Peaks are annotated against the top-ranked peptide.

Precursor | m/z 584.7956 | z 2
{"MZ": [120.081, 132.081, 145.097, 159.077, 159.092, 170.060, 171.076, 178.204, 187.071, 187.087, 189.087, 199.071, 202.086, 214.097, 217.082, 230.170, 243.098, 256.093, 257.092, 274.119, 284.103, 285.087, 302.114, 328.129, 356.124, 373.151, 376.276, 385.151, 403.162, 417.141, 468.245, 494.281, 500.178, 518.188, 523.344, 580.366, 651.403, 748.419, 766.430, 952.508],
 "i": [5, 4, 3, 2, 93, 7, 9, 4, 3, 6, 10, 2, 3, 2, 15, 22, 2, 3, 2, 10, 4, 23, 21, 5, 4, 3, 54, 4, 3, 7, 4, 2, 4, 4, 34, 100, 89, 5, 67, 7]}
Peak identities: 120.08 immonium F; 159.08 DA-CO internal; 159.09 immonium W; 187.07 DA internal; 189.09 a2; 199.07 b2-H2O; 217.08 b2; 230.17 whole tag; 274.12 DW-CO internal; 302.11 DW internal; 373.15 WDA internal; 376.28 y1; 385.15 b3-H2O; 403.16 b3; 417.14 DWD internal; 468.25 y6-NH3 2+; 500.18 b4-H2O; 518.19 b4; 523.34 y2; 580.37 y3; 651.40 y4; 748.42 y5-H2O; 766.43 y5; 952.51 y6
Proposed peptide: TDWDAGFK[+229.1629]
Reliability: 99%
Modified residues: a TMT 6/10/11-plex tag on K8 | Molecular formula: C51[13C]4H78N11[15N]O16 | Mass error: +0.3 ppm | Intensity explained: 87% | Backbone bonds with an ion: 6 of 7 | Protein's organism: Mus musculus | Residues whose order the peaks leave open: T1-D2

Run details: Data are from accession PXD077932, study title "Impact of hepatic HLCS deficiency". Organism of origin: Mus musculus. Recorded for this sample: run type: fraction series; material: liver; genotype: Hlcs floxed; time: 24 h fasted; tmt mix: eGFP-injected control and iCre-injected Hlcs liver knockout; fraction: 20. Proteolysis: trypsin. The spectra come from Orbitrap Fusion Lumos, and fragmentation was by HCD.